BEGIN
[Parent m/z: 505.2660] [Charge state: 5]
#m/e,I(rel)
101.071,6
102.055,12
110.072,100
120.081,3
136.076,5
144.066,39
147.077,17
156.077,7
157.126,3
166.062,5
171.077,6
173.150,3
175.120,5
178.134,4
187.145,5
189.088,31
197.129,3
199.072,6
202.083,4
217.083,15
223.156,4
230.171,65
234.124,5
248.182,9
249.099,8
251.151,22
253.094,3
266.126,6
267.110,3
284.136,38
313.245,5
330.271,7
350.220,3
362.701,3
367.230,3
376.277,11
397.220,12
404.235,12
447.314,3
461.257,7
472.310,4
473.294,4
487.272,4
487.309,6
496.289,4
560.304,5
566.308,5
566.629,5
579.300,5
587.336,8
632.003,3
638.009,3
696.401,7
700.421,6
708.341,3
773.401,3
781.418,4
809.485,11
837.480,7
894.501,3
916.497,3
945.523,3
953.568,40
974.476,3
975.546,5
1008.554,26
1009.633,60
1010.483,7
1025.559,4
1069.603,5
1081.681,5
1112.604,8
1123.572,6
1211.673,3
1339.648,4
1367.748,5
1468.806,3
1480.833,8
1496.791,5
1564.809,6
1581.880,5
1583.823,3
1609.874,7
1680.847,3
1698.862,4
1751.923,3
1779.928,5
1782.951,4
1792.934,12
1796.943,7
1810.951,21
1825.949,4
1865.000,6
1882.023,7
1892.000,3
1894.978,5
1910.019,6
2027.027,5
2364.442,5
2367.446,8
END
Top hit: DTLNK(tmt)DHGNDK(tmt)ESNVLHQ
Confidence: high, 99%
Alternative assignments: none close
Monoisotopic mass: 2521.2927 Da; Matched intensity: 38%; Bonds covered: 9 of 17; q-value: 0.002; Protein match: Translation initiation factor IF-3, mitochondrial (MTIF3, Q9H2K0); Residues: 261-278; Protein's organism: Homo sapiens; Stretches of unproven order: D1-T2, L3-D6, H7-D10, S13-N14
Interpreted peaks:
| m/z | ion |
|---|---|
| 101.071 | immonium Q |
| 102.055 | immonium E |
| 110.072 | immonium H |
| 147.077 | y1 |
| 189.088 | a2 |
| 199.072 | b2-H2O |
| 217.083 | b2 |
| 230.171 | tag ion |
| 266.126 | y2-H2O |
| 267.110 | y2-NH3 |
| 284.136 | y2 |
| 350.220 | int VLH |
| 397.220 | y3 |
| 496.289 | y4 |
| 566.308 | b11^3 |
| 587.336 | int NK(tmt)D |
| 700.421 | int LNK(tmt)D |
| 916.497 | b6 |
| 1339.648 | b10 |
| 1825.949 | b12 |
| 1894.978 | b13-H2O |
| 2027.027 | b14 |

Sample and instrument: Sample: Homo sapiens. Conditions of this sample: strain: iPSC line with NKX2-1 GFP and SFTPC tdTomato reporters; material: iPSC-derived alveolar epithelial type 2 cells; genotype: doxycycline-inducible KRAS G12D in AAVS1; extract: whole proteome; tmt mix: doxycycline vs vehicle. Protease: trypsin. The experiment used Q Exactive HF-X as its mass spectrometer. The peak lists were processed by MaxQuant, which moves fragments of known charge to their 1+ m/z.